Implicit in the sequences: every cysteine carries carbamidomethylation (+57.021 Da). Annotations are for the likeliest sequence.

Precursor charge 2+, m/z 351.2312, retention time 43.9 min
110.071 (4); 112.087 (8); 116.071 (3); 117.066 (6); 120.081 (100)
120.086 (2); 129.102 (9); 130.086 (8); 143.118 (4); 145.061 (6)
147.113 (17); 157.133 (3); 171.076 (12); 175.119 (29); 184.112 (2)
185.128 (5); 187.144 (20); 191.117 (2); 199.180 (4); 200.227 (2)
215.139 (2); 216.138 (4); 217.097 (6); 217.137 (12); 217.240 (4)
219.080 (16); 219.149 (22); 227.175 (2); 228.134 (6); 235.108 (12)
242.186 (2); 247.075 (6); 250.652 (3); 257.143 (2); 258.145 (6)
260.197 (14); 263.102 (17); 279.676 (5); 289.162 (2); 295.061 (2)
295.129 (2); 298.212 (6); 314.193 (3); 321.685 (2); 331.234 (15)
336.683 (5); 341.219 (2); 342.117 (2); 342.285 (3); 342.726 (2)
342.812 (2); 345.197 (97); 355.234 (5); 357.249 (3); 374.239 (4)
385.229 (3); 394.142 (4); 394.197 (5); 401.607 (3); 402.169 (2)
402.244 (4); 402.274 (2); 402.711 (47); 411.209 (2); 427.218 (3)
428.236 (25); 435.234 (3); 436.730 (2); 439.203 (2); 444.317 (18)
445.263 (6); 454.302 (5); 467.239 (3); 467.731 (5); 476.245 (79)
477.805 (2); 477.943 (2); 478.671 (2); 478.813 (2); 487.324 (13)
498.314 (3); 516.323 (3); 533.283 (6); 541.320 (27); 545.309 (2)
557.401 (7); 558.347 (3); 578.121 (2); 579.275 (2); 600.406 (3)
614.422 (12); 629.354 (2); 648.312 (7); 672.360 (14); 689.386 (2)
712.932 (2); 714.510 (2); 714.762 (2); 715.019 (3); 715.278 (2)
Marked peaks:
147.113,y(1) +K
260.197,y(2) +I
331.234,y(3) +A
444.317,y(4) +I
557.401,y(5) +L
614.422,y(6) +G
145.061,b(2) +SG
258.145,b(3) +L
129.102,y(1)-18
130.086,y(1)-17
242.186,y(2)-18
117.066,a(2)
Candidate peptides:
* SGLIAIK (0.90)
Elemental formula: C32H60N8O9
Share of listed intensity explained: 13%
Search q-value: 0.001
Protein match: Large ribosomal subunit protein uL3m (A0A0F7SW86)
Location: 1283-1289
Organism: Phaffia rhodozyma
Measured neutral mass: 700.448 Da
Order not fixed by the main ion series: none

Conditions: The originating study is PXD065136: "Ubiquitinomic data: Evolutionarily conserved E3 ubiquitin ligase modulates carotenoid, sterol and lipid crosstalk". Derived from Phaffia rhodozyma. The sample: strain: CBS 6938; genotype: wild type; material: cells; time: 12 h culture; extract: K-ε-GG ubiquitin remnant peptide enrichment. Enzyme used for proteolysis: trypsin. Mass spectrometer: Q Exactive HF-X. Fragmentation method: HCD.